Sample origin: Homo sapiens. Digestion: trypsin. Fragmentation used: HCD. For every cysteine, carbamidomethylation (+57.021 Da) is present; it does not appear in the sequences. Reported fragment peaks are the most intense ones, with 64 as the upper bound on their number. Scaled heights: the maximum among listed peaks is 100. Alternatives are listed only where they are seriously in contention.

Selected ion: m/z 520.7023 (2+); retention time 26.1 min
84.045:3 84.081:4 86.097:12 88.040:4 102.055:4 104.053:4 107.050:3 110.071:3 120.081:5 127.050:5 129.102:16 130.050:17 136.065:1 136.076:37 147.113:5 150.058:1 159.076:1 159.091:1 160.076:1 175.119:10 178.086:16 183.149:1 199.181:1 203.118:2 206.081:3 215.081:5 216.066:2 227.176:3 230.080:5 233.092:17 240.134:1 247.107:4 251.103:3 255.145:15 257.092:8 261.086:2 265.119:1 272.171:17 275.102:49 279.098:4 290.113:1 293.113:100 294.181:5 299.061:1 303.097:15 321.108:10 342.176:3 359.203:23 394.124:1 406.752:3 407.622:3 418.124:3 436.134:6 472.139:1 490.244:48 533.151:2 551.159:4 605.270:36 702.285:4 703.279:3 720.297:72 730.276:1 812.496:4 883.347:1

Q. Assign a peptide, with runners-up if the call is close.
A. (ac)-DYDDMSPR [confident, 99%]

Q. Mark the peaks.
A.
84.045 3 n/a
84.081 4 n/a
86.097 12 n/a
88.040 4 Imm-D
102.055 4 n/a
104.053 4 Imm-M
107.050 3 n/a
110.071 3 n/a
120.081 5 n/a
127.050 5 n/a
129.102 16 n/a
130.050 17 a1
136.065 1 n/a
136.076 37 Imm-Y
147.113 5 n/a
150.058 1 n/a
159.076 1 n/a
159.091 1 n/a
160.076 1 n/a
175.119 10 y1
178.086 16 n/a
183.149 1 n/a
199.181 1 n/a
203.118 2 n/a
206.081 3 n/a
215.081 5 n/a
216.066 2 n/a
227.176 3 n/a
230.080 5 n/a
233.092 17 n/a
240.134 1 n/a
247.107 4 n/a
251.103 3 int(YD-CO)
255.145 15 y2-NH3
257.092 8 n/a
261.086 2 n/a
265.119 1 n/a
272.171 17 y2
275.102 49 n/a
279.098 4 int(YD)
290.113 1 n/a
293.113 100 a2
294.181 5 n/a
299.061 1 n/a
303.097 15 b2-H2O
321.108 10 b2
342.176 3 y3-NH3
359.203 23 y3
394.124 1 int(YDD)
406.752 3 n/a
407.622 3 n/a
418.124 3 b3-H2O
436.134 6 b3
472.139 1 n/a
490.244 48 y4
533.151 2 b4-H2O
551.159 4 b4
605.270 36 y5
702.285 4 y6-H2O
703.279 3 n/a
720.297 72 y6
730.276 1 n/a
812.496 4 n/a
883.347 1 n/a

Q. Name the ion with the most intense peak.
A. At m/z 293.113 the ion is a2, which denotes the first 2 residues (DY), charge 1+, minus CO.

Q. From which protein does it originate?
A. Heterogeneous nuclear ribonucleoprotein K (HNRNPK, P61978), residues 279 to 286.